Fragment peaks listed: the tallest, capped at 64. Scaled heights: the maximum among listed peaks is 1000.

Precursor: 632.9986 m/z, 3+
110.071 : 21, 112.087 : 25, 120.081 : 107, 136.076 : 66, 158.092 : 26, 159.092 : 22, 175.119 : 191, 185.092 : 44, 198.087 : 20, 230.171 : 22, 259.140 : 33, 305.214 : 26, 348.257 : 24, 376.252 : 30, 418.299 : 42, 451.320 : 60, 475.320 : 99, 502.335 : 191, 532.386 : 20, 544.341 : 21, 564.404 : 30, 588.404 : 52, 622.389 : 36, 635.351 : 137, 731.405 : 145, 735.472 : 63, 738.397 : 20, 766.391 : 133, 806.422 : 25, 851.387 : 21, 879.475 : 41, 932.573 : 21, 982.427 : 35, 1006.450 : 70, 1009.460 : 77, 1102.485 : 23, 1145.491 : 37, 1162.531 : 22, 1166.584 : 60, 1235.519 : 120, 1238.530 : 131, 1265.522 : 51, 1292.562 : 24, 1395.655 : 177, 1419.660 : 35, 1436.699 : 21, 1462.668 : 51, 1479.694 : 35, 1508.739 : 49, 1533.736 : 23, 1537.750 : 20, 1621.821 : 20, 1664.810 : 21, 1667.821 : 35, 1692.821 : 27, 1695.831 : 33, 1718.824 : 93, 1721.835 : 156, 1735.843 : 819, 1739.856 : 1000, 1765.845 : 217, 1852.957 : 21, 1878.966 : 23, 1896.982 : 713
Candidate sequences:
#1 (tmtpro)-IGLFYMDNDLITR with a sodium ion in place of a proton (+21.982 Da); the site is not settled | 90%
Protein match: 26S proteasome non-ATPase regulatory subunit 6 (Psmd6, Q6PCT9)
Position in protein: 147-159
Precursor neutral mass: 1895.974 Da
Peak assignments:
immonium R-NH3	112.087
immonium F	120.081
immonium Y	136.076
y1-NH3	158.092
y1	175.119
y2-NH3	259.140
intact tag	305.214
b1	418.299
b2	475.320
y4	502.335
b3	588.404
y6	731.405
b4	735.472
y7-NH3	851.387
y8-NH3	982.427
y9-NH3	1145.491
b7	1166.584
y10-NH3	1292.562
b9	1395.655
y12-NH3	1462.668
y12	1479.694
b10	1508.739
b11	1621.821
precursor	1896.982

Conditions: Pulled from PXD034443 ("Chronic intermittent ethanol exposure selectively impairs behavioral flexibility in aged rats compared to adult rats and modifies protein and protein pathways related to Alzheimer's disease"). Sample origin: Rattus norvegicus. Sample conditions: material: hippocampus; time: aged (70 weeks old at start); tmt mix: ethanol gavage and water gavage rats; fraction: 13. The sample was digested using trypsin. For these measurements the instrument was Q Exactive HF.